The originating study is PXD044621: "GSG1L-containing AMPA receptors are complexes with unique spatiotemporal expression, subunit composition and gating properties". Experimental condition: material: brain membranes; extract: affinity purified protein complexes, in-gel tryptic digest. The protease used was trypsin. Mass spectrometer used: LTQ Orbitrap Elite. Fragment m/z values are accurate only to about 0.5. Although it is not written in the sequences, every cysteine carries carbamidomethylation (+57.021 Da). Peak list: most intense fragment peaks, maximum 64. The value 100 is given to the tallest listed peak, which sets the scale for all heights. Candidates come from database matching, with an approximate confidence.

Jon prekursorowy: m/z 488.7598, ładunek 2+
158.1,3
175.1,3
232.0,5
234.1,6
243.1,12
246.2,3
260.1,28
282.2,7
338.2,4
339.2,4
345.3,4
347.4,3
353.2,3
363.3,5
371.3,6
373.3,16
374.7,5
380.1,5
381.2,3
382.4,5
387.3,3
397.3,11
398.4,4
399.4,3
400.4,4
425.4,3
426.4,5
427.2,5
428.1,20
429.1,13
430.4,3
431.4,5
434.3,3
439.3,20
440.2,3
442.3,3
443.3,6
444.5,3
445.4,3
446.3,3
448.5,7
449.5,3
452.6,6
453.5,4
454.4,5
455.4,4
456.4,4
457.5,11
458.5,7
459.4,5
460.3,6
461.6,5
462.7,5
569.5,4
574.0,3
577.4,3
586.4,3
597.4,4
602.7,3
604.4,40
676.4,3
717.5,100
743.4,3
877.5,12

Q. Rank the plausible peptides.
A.
* VCLIQESK | 0.99

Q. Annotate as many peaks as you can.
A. 234.1 y2; 363.3 y3; 604.4 y5; 717.5 y6; 877.5 y7; 439.3 y7^2; 260.1 b2; 373.3 b3; 743.4 b6; 243.1 b2-17; 597.4 b5-17

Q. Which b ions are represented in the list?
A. b2, b3 and b6.

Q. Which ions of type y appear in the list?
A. y2, y3, y5, y6 and y7.